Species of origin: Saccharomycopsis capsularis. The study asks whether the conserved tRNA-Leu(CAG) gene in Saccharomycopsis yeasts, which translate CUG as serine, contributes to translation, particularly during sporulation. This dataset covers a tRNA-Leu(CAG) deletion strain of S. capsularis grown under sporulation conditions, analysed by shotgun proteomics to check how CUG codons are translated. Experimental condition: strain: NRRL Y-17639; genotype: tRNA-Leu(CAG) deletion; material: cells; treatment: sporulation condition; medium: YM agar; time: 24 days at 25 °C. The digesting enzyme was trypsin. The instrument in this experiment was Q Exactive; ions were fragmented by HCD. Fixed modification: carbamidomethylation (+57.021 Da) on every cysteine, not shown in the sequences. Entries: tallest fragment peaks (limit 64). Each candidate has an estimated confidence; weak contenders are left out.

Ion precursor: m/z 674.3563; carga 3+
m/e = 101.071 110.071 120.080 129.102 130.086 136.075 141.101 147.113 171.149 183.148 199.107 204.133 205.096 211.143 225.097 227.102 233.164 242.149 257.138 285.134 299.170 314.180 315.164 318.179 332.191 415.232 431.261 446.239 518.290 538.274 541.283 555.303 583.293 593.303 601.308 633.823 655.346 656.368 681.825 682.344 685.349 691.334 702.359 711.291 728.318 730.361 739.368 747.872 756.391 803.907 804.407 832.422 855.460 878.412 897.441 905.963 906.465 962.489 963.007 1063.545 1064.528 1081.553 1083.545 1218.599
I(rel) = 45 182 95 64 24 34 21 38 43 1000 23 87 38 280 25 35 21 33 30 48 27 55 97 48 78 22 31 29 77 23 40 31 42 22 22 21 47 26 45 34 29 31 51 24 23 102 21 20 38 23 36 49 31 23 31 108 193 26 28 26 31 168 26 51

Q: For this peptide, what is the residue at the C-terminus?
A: The residue is lysine (K).

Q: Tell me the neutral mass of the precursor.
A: Computed: 2020.047 Da. Method: (m/z − 1.00728) × 3.

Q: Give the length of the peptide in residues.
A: A total of 18 residues.

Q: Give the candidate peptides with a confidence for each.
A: PIFGLQFHPEVTHSVQGK 0.99

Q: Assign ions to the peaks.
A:
| m/z | ion |
|---|---|
| 101.071 | imm Q |
| 110.071 | imm H |
| 120.080 | imm F |
| 129.102 | y1-H2O |
| 130.086 | y1-NH3 |
| 147.113 | y1 |
| 183.148 | a2 |
| 199.107 | internal-PE-CO |
| 204.133 | y2 |
| 205.096 | internal-FG |
| 211.143 | b2 |
| 225.097 | internal-HS |
| 227.102 | internal-PE |
| 242.149 | internal-LQ |
| 257.138 | internal-FH-CO |
| 285.134 | internal-FH |
| 299.170 | internal-GLQ |
| 314.180 | y3-H2O |
| 315.164 | y3-NH3 |
| 318.179 | internal-IFG |
| 332.191 | y3 |
| 415.232 | b4 |
| 431.261 | y4 |
| 446.239 | internal-FGLQ |
| 518.290 | y5 |
| 541.283 | y10++ |
| 601.308 | y11-NH3++ |
| 655.346 | y6 |
| 656.368 | b6 |
| 739.368 | y7-NH3 |
| 756.391 | y7 |
| 803.907 | y14++ |
| 804.407 | y14++ M+1 |
| 832.422 | y15++ |
| 855.460 | y8 |
| 897.441 | y16-NH3++ |
| 905.963 | y16++ |
| 906.465 | y16++ M+1 |
| 962.489 | y17++ |
| 1063.545 | y10-H2O |
| 1064.528 | y10-NH3 |
| 1081.553 | y10 |
| 1218.599 | y11 |

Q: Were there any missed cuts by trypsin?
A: Zero missed sites.